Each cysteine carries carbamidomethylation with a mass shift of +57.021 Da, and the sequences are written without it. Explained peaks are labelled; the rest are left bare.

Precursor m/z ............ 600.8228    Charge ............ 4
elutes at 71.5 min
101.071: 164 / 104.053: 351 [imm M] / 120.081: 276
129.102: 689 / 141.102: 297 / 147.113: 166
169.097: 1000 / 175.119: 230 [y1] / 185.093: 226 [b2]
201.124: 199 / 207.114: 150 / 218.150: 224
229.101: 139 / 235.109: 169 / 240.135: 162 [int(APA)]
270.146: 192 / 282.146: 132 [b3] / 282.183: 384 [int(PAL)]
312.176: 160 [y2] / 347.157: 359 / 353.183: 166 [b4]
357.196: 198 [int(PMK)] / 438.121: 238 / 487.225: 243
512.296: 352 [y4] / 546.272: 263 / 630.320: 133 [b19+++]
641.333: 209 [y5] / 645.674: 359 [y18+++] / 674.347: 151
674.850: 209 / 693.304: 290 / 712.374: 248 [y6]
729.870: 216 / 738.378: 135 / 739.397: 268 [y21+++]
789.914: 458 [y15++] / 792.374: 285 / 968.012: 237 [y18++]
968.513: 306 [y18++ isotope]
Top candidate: (+42.01)-AAPALPMKPGKVGVEEAAETVHR
Match probability: 90%
Other candidates: -
Mods: acetylation on the N-terminus | Molecular formula: C105H174N30O32S | Error: -0.4 ppm | Matched intensity: 43% | Cleavages seen: 10 of 22 | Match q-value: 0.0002 | Protein: Small ribosomal subunit protein uS10 domain-containing protein (AXG93_4009s1220, A0A176W3L7) | Location: 2-24 | Order not shown by the fragments: A1-A2, P6-K8, P9-A17, T20-V21

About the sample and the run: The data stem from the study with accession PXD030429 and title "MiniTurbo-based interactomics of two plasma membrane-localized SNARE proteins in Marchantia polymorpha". Taxon: Marchantia polymorpha. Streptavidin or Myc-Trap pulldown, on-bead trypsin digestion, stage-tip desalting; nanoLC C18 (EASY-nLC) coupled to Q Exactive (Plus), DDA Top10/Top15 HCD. Cleaved with trypsin. Acquired on Q Exactive with HCD.